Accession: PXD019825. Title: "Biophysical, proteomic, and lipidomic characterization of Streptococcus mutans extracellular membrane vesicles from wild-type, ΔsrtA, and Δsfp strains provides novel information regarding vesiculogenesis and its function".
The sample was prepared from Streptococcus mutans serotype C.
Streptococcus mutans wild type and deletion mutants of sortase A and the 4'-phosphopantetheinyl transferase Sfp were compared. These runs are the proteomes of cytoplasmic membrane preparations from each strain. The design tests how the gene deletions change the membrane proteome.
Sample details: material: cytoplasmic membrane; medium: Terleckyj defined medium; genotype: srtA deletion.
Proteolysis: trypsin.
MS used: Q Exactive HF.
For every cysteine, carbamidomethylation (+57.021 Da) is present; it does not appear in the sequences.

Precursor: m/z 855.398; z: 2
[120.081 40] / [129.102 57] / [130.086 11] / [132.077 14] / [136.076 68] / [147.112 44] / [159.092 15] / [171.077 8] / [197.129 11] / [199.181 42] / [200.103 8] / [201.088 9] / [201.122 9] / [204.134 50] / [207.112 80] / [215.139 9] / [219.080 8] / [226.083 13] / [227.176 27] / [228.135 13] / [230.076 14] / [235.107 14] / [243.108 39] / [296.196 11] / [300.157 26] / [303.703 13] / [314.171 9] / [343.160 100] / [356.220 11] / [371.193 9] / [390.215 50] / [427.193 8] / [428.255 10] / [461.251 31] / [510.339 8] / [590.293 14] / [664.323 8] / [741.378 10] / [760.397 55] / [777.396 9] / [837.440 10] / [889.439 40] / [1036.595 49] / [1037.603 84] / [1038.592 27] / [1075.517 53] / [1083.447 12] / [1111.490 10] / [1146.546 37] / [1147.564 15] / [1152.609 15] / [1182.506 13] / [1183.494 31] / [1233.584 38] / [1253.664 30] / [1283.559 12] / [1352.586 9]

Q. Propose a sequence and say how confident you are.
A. SFNQSAWEGLQ(+0.98)AWGK
Confidence: near certain

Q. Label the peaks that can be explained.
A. y1 (147.112), y2 (204.134), y3 (390.215), y4 (461.251), y5 (590.293), y7 (760.397), y8 (889.439), y9 (1075.517), y10 (1146.546), y11 (1233.584), b2 (235.107), y1-H2O (129.102), y1-NH3 (130.086), a2 (207.112), internal EGL (300.157), internal LQ(+0.98)A (314.171), internal GLQ(+0.98)A (371.193), imm F (120.081), imm W (159.092)

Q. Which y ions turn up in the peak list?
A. y1, y2, y3, y4, y5, y7, y8, y9, y10 and y11.

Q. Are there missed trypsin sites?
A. Zero.

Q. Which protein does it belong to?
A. BMP family protein (lpp, Q4U3W7), residues 51 to 65.